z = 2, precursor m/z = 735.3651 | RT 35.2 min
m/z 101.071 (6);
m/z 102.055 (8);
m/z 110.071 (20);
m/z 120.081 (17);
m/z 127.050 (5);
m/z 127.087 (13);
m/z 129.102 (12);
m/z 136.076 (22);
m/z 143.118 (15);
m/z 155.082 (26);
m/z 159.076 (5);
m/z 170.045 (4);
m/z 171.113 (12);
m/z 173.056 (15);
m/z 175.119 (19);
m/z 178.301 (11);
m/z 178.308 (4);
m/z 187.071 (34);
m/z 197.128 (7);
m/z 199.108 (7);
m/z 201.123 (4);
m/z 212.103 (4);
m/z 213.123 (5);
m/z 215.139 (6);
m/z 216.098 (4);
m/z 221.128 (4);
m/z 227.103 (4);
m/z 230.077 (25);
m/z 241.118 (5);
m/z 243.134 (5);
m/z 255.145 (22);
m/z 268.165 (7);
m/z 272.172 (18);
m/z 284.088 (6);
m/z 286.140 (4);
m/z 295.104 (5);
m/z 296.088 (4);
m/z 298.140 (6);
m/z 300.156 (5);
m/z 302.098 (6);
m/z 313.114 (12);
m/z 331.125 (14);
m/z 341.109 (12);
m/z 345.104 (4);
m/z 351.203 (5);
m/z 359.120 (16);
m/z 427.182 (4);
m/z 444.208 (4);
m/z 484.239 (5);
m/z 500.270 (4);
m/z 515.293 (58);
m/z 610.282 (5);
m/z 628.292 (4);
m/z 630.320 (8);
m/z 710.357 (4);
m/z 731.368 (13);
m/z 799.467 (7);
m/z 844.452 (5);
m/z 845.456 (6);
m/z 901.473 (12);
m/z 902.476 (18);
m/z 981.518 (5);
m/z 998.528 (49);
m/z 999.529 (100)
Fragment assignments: 175.119 = y1 +R, 272.172 = y2 +P, 515.293 = y5 +GSV, 630.320 = y6 +D, 731.368 = y7 +T, 844.452 = y8 +L, 901.473 = y9 +G, 998.528 = y10 +P, 173.056 = b2 +GD, 230.077 = b3 +G, 359.120 = b4 +E, 255.145 = y2-NH3, 341.109 = b4-H2O, 331.125 = a4, 268.165 = internal IPG, 284.088 = internal DGE-H2O, 300.156 = internal GEI, 302.098 = internal DGE, 484.239 = internal PGLTD, 102.055 = immonium E
Rank 1: GDGEIPGLTDGSVPR
ID confidence: 0.99
PTMs: none
Bonds covered: 11 of 14
Protein: 40S ribosomal protein S6 (O3P69_016001, A0AAW0TB52)
Protein's organism: Scylla paramamosain
Precursor neutral mass: 1468.716 Da

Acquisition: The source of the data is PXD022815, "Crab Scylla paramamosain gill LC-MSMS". Sample source (organism): Scylla paramamosain. Digestion enzyme: trypsin. The instrument was Orbitrap Fusion Lumos, and the fragmentation method was HCD.